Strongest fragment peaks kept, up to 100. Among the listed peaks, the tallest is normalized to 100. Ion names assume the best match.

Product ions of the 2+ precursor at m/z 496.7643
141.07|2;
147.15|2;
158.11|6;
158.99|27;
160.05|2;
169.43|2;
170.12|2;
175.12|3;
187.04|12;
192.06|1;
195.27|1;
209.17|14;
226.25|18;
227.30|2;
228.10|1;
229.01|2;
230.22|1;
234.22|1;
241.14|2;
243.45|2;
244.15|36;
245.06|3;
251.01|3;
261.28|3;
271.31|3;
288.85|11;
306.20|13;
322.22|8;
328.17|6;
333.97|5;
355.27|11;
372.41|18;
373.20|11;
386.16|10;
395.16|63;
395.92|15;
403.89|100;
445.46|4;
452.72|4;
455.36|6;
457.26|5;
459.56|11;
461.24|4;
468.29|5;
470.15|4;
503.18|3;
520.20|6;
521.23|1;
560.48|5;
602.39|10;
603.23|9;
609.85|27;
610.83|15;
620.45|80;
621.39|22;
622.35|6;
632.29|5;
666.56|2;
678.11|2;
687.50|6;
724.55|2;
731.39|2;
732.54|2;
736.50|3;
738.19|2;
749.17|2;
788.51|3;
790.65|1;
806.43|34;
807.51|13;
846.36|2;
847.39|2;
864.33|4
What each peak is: 244.15 is y2 +PK; 372.41 is y3 +K; 620.45 is y5 +FT; 806.43 is y6 +W; 403.89 is y6^2; 468.29 is y7^2 +E; 187.04 is b2 +GE; 520.20 is b4 +WF; 846.36 is b7 +TKP; 226.25 is y2-H2O; 455.36 is y4-H2O; 602.39 is y5-H2O; 788.51 is y6-H2O; 355.27 is b3-H2O or y3-NH3; 521.23 is b4 M+1; 807.51 is y6 M+1; 847.39 is b7 M+1
Candidates:
1. GEWFTKPK [confident, 99%]
Modified residues: none
Molecular formula: C48H69N11O12
Theoretical neutral mass: 991.5127 Da
Protein match: Ribonuclease R (rnr, O32231)

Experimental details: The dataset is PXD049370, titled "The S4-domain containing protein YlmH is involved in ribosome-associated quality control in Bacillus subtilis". The biological material was derived from Bacillus subtilis subsp. subtilis str. 168. Sample conditions: strain: 168; material: cells; medium: LB; extract: anti-FLAG affinity pull-down, in-gel tryptic digest. The enzyme used for digestion was trypsin. The mass spectrometer was Q Exactive Plus. Fragment masses are of low resolution, good to about 0.5 m/z.